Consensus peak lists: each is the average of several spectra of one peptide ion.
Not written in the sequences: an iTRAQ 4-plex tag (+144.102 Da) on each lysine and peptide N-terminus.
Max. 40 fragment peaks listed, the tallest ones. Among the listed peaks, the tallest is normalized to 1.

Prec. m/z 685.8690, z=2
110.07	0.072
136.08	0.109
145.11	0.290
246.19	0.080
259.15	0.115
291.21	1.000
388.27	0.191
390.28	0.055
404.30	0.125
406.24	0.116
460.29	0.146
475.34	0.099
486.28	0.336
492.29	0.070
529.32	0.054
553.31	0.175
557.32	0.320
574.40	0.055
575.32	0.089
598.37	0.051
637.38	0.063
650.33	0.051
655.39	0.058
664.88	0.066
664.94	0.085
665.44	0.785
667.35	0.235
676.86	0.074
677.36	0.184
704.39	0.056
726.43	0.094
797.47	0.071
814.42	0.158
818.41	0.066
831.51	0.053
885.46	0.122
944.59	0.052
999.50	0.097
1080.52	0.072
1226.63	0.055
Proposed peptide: NLNAFNFDK
How sure: very strong, 99%
Modified residues: only the fixed ones; Elemental formula: C57[13C]6H95N15[15N]2O17; Calculated mass: 1369.7234 Da; Cleavages seen: 8 of 8
Peak labels: 291.21 (y1 +K), 406.24 (y2 +D), 553.31 (y3 +F), 667.35 (y4 +N), 814.42 (y5 +F), 885.46 (y6 +A), 999.50 (y7 +N), 259.15 (b1 +N), 486.28 (b3 +LN), 557.32 (b4 +A), 704.39 (b5 +F), 1080.52 (b8 +NFD), 650.33 (y4-NH3), 529.32 (a4), 676.86 (precursor-H2O^2), 677.36 (precursor-NH3^2), 145.11 (whole tag)

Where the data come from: Species sampled: Plasmodium falciparum. These are HCD spectra.